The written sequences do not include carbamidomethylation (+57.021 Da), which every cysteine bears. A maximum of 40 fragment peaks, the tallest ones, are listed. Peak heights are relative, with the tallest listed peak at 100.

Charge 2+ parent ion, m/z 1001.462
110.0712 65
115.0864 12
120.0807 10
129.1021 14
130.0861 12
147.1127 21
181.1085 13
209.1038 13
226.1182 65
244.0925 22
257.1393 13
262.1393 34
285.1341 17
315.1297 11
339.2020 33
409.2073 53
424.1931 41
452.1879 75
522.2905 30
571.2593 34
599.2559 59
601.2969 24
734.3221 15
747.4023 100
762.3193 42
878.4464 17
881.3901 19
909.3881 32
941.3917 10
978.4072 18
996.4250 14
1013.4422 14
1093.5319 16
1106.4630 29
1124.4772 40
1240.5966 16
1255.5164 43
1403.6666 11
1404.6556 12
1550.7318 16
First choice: DQAHFYFSQMPQIFDK - 99%
Calculated mass: 2000.9091 Da; Matched intensity: 96%; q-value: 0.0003; Stretches of unproven order: D1-Q2, P11-Q12
Explained peaks: 110.0712 immonium H | 120.0807 immonium F | 129.1021 y1-H2O | 130.0861 y1-NH3 | 147.1127 y1 | 181.1085 internal AH-CO | 209.1038 internal AH | 226.1182 internal PQ | 244.0925 b2 | 257.1393 internal HF-CO | 262.1393 y2 | 285.1341 internal HF | 315.1297 b3 | 339.2020 internal PQI | 409.2073 y3 | 424.1931 a4 | 452.1879 b4 | 522.2905 y4 | 571.2593 a5 | 599.2559 b5 | 601.2969 internal PQIFD | 734.3221 a6 | 747.4023 y6 | 762.3193 b6 | 878.4464 y7 | 881.3901 a7 | 909.3881 b7 | 978.4072 b8-H2O | 996.4250 b8 | 1093.5319 y9 | 1106.4630 b9-H2O | 1124.4772 b9 | 1240.5966 y10 | 1255.5164 b10 | 1403.6666 y11 | 1550.7318 y12

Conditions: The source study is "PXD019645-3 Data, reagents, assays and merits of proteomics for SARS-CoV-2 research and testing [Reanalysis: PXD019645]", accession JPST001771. Experimental condition: material: cells. Protein digestion was performed with trypsin. Measurements were performed with Orbitrap Fusion Lumos as the instrument.